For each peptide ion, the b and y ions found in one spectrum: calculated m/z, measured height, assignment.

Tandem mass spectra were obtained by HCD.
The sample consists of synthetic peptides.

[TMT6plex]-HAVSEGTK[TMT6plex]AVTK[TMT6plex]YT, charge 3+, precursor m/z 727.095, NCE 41
BEGIN PEAKS
120.066|0.02 y1+
367.229|1.00 b1+
438.266|0.92 b2+
537.335|0.48 b3+
624.367|0.14 b4+
634.872|0.24 b8++
640.387|0.19 y3+
670.390|0.15 b9++
685.426|0.06 y8++
713.937|0.19 y9++
719.925|0.14 b10++
741.434|0.35 y4+
753.409|0.21 b5+
770.448|0.11 b11++
778.458|0.11 y10++
810.431|0.05 b6+
821.974|0.19 y11++
840.503|0.18 y5+
871.509|0.19 y12++
907.027|0.29 y13++
911.540|0.19 y6+
1426.867|0.06 y9+
END PEAKS

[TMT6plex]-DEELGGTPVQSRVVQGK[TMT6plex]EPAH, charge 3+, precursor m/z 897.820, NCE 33
BEGIN PEAKS
156.077|1.00 y1+
227.114|0.09 y2+
324.167|0.64 y3+
345.197|0.55 b1+
474.240|0.36 b2+
603.282|0.55 b3+
716.366|0.36 b4+
749.889|0.18 b12++
773.388|0.18 b5+
830.409|0.18 b6+
867.489|0.18 y6+
881.002|0.18 y14++
912.986|0.09 b15++
931.457|0.55 b7+
960.037|0.09 y16++
988.547|0.27 y17++
1045.089|0.18 y18++
1094.616|0.09 y8+
1109.611|0.09 y19++
1127.578|0.18 b9+
1174.132|0.18 y20++
1184.647|0.18 b18++
1193.684|0.09 y9+
1268.692|0.91 b20++
END PEAKS

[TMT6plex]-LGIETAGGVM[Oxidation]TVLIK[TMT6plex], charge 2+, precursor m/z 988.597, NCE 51
BEGIN PEAKS
343.254|0.54 b1+
376.276|0.57 y1+
400.276|1.00 b2+
489.360|0.17 y2+
513.360|0.34 b3+
602.444|0.09 y3+
642.402|0.36 b4+
701.512|0.09 y4+
743.450|0.16 b5+
814.487|0.06 b6+
871.509|0.09 b7+
928.530|0.16 b8+
1027.599|0.02 b9+
END PEAKS

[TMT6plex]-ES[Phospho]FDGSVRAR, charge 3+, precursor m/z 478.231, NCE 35
BEGIN PEAKS
175.119|0.06 y1+
246.156|0.04 y2+
251.166|0.02 y4++
294.682|0.02 y5++
323.193|1.00 y6++
359.213|0.04 b1+
380.707|0.02 y7++
454.241|0.07 y8++
645.379|0.01 y6+
788.307|0.02 b4+
END PEAKS